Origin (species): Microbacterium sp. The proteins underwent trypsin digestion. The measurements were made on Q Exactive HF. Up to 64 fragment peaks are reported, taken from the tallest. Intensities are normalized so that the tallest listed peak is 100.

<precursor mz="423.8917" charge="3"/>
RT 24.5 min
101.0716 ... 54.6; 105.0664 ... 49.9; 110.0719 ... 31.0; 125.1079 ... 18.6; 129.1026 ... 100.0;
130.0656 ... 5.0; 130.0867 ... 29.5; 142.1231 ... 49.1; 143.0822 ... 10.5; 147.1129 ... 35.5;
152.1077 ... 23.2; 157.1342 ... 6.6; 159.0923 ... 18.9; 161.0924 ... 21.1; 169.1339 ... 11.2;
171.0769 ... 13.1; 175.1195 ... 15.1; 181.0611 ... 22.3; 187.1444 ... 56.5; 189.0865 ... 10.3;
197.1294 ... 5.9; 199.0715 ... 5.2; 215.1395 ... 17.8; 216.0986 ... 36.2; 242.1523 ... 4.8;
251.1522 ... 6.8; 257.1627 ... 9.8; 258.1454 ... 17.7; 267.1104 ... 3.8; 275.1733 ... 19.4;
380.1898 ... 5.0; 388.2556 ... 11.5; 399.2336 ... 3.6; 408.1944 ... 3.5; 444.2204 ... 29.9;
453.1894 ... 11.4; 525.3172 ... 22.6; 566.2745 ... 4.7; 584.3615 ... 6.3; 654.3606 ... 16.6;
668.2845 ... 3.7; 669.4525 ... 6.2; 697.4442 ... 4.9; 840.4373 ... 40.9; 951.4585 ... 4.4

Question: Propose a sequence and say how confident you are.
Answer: LTSQWEHIQK (confident, 99%)

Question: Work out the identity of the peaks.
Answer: y1 +K (147.1129), y2 +Q (275.1733), y3 +I (388.2556), y4 +H (525.3172), y5 +E (654.3606), y6 +W (840.4373), b2 +LT (215.1395), y1-H2O (129.1026), y1-NH3 (130.0867), y2-H2O (257.1627), y2-NH3 (258.1454), b2-H2O (197.1294), a2 (187.1444), WEH internal (453.1894), WEHI internal (566.2745), imm Q (101.0716), imm H (110.0719), imm W (159.0923)

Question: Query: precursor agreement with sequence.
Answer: Referenced to the computed m/z of 423.8911, the error is +1.5 ppm.

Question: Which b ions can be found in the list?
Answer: b2.

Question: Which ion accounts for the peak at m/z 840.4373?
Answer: mz=840.4373; ion=y6; description=the last 6 residues (WEHIQK), charge 1+

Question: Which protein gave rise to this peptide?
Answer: Ribonuclease E (MLI01_09690, A0A4Y4B779, Microbacterium maritypicum), residues 475 to 484 (not unique: other genes encoding it, 3).